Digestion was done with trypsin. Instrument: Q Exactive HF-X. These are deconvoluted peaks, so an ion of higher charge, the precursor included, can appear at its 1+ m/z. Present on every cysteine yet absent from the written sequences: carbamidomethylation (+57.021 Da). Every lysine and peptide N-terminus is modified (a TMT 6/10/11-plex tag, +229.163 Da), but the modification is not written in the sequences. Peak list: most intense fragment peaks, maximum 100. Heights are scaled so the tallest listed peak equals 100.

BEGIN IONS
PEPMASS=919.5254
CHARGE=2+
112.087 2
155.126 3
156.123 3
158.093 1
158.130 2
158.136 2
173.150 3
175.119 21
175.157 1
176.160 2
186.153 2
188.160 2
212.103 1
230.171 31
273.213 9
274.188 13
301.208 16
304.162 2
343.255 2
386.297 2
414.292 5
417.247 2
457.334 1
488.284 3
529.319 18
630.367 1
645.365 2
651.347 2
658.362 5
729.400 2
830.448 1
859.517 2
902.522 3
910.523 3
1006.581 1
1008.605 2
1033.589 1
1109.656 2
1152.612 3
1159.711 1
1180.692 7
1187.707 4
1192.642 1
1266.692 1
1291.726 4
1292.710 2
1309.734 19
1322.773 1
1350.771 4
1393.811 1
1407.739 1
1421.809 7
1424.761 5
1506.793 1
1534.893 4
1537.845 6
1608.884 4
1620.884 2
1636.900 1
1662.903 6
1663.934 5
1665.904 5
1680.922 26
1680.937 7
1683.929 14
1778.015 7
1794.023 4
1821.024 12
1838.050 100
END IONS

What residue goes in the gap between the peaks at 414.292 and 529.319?
The interval measures 115.027 and matches aspartate (D), residue mass 115.027.

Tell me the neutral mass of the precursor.
First m/z − 1.00728, then × 2: 1837.036 Da.

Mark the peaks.
1838.05 (precursor+); 230.17 (tag ion); 175.12 (y1+); 1309.73 (y9+); 529.32 (b3+); 301.21 (b1+); 273.21 (a1+); 1421.81 (b9+); 1180.69 (y8+); 1537.85 (y11+); 1424.76 (y10+); 414.29 (b2+); 1663.93 (b11+); 658.36 (b4+); 1350.77 (b8+); 1534.89 (b10+); 1291.73 (y9-H2O+); 1187.71 (b7+); 910.52 (precursor-H2O++); 488.28 (y4+); 729.40 (b5+); 386.30 (a2+); 651.35 (y5+); 1109.66 (y7+); 112.09 (Imm-R-NH3); 1008.61 (y6+); 1292.71 (y9-NH3+); 304.16 (y2+); 417.25 (y3+); 1322.77 (a8+); 158.09 (y1-NH3+); 630.37 (a4+); 1407.74 (y10-NH3+); 830.45 (b6+); 1393.81 (a9+); 1159.71 (a7+)

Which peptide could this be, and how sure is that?
ALDEATKYALER
Confidence: firm